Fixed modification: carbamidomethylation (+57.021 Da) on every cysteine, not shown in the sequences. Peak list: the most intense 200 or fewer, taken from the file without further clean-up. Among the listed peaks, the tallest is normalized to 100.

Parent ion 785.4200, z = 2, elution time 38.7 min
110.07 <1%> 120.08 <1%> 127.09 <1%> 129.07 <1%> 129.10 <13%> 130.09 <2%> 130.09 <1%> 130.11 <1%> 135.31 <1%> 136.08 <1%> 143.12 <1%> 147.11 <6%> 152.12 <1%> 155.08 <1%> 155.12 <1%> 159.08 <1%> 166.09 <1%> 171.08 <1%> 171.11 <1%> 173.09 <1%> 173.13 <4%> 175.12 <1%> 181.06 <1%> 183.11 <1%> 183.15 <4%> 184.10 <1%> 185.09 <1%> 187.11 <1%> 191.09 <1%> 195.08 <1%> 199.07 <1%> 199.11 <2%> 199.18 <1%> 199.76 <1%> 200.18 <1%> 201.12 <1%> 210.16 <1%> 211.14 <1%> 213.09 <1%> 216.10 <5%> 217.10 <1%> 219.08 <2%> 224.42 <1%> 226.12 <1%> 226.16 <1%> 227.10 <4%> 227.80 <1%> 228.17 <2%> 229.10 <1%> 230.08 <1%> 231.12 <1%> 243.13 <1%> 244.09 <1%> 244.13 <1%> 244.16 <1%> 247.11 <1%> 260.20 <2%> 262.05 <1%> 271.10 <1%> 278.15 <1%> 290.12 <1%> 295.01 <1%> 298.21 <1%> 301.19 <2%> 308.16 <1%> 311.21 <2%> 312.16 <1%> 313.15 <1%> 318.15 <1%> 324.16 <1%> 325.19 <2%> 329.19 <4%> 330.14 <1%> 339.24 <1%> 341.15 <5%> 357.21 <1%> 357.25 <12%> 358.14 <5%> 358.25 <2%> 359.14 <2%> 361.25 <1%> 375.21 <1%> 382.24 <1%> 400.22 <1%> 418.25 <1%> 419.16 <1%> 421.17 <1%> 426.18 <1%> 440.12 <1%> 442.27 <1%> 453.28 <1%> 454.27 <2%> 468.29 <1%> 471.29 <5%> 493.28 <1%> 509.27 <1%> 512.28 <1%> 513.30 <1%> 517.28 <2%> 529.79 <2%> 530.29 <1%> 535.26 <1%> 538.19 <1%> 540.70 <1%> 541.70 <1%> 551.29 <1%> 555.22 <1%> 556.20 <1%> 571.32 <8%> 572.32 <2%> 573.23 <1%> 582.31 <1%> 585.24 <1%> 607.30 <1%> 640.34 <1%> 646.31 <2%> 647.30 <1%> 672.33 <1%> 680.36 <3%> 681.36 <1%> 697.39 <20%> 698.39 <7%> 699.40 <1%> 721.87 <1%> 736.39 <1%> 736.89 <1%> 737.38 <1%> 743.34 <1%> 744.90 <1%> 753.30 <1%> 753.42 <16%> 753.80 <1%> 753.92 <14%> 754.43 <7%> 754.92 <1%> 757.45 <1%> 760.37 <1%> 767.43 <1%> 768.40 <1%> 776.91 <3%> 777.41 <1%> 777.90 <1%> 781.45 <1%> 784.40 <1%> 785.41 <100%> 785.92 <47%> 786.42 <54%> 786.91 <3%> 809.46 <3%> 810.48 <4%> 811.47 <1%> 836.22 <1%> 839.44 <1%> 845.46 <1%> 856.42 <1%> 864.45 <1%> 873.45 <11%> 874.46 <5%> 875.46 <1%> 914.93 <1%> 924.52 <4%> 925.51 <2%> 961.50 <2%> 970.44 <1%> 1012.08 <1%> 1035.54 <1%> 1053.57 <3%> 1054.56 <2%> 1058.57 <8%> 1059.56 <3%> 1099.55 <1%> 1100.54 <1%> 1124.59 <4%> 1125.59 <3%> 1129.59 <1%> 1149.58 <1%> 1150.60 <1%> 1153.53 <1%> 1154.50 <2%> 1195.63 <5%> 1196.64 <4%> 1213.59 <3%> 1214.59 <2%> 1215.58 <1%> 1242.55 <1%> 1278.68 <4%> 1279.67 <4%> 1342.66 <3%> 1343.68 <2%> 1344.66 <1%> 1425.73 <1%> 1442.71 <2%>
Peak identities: {"147.11": "y1 +K", "260.20": "y2 +L", "357.25": "y3 +P", "471.29": "y4 +N", "697.39": "y6 +PE", "810.48": "y7 +I", "924.52": "y8 +N", "1053.57": "y9 +E", "1124.59": "y10 +A", "1195.63": "y11 +A", "1342.66": "y12 +M[Oxidation]", "228.17": "b2 +KV", "375.21": "b3 +M[Oxidation]", "517.28": "b5 +AA", "646.31": "b6 +E", "760.37": "b7 +N", "873.45": "b8 +I", "1099.55": "b10 +PE", "1213.59": "b11 +N", "607.30": "b11++", "129.10": "y1-H2O", "130.09": "y1-NH3", "339.24": "y3-H2O", "453.28": "y4-H2O", "454.27": "y4-NH3", "680.36": "y6-NH3", "1035.54": "y9-H2O", "210.16": "b2-H2O", "211.14": "b2-NH3", "311.21": "b3-CH4SO", "382.24": "b4-CH4SO", "743.34": "b7-NH3", "809.46": "b8-CH4SO", "856.42": "b8-NH3", "647.30": "b12-NH3++", "200.18": "a2", "845.46": "a8", "753.42": "parent-CH4SO++", "776.91": "parent-NH3++", "191.09": "int(M[Oxidation]A-CO)", "199.11": "int(PE-CO)", "216.10": "int(EN-CO)", "219.08": "int(M[Oxidation]A)", "227.10": "int(PE)", "244.09": "int(EN)", "247.11": "int(VM[Oxidation])", "290.12": "int(M[Oxidation]AA)", "318.15": "int(VM[Oxidation]A)", "325.19": "int(NIP)", "341.15": "int(PEN)", "419.16": "int(M[Oxidation]AAE)", "551.29": "int(PENPL)", "130.11": "y1-H2O isotope", "217.10": "int(EN-CO) isotope", "358.25": "y3 isotope", "681.36": "y6-NH3 isotope", "698.39": "y6 isotope", "699.40": "y6 2nd isotope", "753.92": "parent-CH4SO++ isotope", "754.43": "parent-CH4SO++ 2nd isotope", "777.41": "parent-NH3++ isotope", "874.46": "b8 isotope", "875.46": "b8 2nd isotope", "1100.54": "b10 isotope", "1125.59": "y10 isotope", "1196.64": "y11 isotope", "1214.59": "b11 isotope", "1215.58": "b11 2nd isotope"}
Possible sequences:
1. KVM[Oxidation]AAENIPENPLK (secure, 99%)
Chemical formula: C68H116N18O22S; Error: +1.4 ppm; Explained intensity: 40%; Bond coverage: 11 of 13; Source protein: Signal transducer and activator of transcription 1-alpha/beta (STAT1, P42224); Location: 652-665; Protein's organism: Homo sapiens; Observed mass: 1568.825 Da; Residues the ladder does not order: K1-V2, P9-E10

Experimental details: Sampled organism(s): Homo sapiens. MS2 fragmentation method: HCD.